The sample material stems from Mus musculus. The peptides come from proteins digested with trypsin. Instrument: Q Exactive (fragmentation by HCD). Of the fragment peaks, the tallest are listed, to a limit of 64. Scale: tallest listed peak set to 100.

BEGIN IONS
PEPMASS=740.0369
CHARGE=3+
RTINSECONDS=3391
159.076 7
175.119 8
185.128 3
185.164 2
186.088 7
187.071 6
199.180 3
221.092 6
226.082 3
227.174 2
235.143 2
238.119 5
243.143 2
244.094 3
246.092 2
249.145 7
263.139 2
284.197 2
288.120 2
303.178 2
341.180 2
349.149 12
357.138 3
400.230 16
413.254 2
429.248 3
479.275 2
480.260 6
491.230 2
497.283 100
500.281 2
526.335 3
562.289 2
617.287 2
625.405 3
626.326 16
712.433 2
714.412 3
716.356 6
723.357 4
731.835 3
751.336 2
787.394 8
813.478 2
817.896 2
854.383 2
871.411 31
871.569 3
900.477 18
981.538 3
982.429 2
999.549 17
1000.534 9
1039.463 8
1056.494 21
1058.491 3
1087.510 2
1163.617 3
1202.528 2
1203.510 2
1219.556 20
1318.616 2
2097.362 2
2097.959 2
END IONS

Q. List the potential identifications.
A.
- DATSK[GG]VALVYGQMNEPPGAR (0.99)

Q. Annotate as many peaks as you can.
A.
159.076	a(2)
175.119	y(1)
185.128	internal-AL
186.088	internal-GQ
187.071	b(2)
221.092	internal-YG
226.082	internal-NE-18
235.143	internal-VY-28
244.094	internal-NE
246.092	internal-MN
249.145	y(5)^2
263.139	internal-VY
284.197	internal-VAL
288.120	b(3)
303.178	y(3)
349.149	internal-YGQ
357.138	b(4)-18
400.230	y(4)
413.254	internal-K[GG]VA
429.248	internal-SK[GG]V
480.260	y(5)-17
491.230	y(9)-18^2
497.283	y(5)
500.281	b(9)^2
526.335	internal-K[GG]VAL
617.287	b(5)
626.326	y(6)
716.356	b(6)
787.394	b(7)
854.383	y(8)-17
871.411	y(8)
900.477	b(8)
981.538	b(9)-18
999.549	b(9)
1039.463	y(10)-17
1056.494	y(10)
1202.528	y(11)-17
1219.556	y(11)
1318.616	y(12)

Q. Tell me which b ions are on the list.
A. b2, b3, b5, b6, b7, b8 and b9.